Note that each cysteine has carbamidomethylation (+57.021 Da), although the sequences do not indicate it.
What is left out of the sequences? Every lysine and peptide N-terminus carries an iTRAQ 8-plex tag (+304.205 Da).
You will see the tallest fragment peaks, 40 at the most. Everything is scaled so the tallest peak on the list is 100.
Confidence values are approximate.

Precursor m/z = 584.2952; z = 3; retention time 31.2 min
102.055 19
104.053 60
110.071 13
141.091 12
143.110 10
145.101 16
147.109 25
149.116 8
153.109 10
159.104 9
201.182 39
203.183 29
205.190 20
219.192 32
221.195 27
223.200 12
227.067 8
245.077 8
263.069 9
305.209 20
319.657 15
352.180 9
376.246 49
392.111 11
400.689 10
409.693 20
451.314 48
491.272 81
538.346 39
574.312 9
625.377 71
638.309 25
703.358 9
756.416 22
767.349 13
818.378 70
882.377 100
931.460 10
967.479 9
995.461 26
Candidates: {"ADM[Oxidation]EDLMSSK": "99%"}
Elemental formula: C58[13C]14H123N17[15N]2O26S2; Calculated mass: 1749.8738 Da; Precursor mass error: -5.7 ppm; Cleavages seen: 9 of 9; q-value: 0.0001
Annotated peaks:
102.055 19 E immonium
104.053 60 M immonium
110.071 13 n/a
141.091 12 n/a
143.110 10 n/a
145.101 16 n/a
147.109 25 n/a
149.116 8 n/a
153.109 10 n/a
159.104 9 n/a
201.182 39 n/a
203.183 29 n/a
205.190 20 n/a
219.192 32 n/a
221.195 27 n/a
223.200 12 n/a
227.067 8 int ED-18
245.077 8 int ED
263.069 9 int DM[Oxidation]
305.209 20 tag ion
319.657 15 n/a
352.180 9 n/a
376.246 49 b1
392.111 11 int DM[Oxidation]E
400.689 10 n/a
409.693 20 n/a
451.314 48 y1
491.272 81 b2
538.346 39 y2
574.312 9 b3-64
625.377 71 y3
638.309 25 b3
703.358 9 n/a
756.416 22 y4
767.349 13 b4
818.378 70 b5-64
882.377 100 b5
931.460 10 b6-64
967.479 9 n/a
995.461 26 b6

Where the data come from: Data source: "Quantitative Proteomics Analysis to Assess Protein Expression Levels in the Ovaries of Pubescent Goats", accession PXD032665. The sample was taken from Capra hircus. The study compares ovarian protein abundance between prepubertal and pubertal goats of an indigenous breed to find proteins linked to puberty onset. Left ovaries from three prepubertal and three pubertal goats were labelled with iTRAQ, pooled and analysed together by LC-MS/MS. Experimental condition: strain: Anhui white goat; material: ovary; itraq mix: prepubertal and pubertal ovaries. enzyme=trypsin. Data acquired on Q Exactive HF.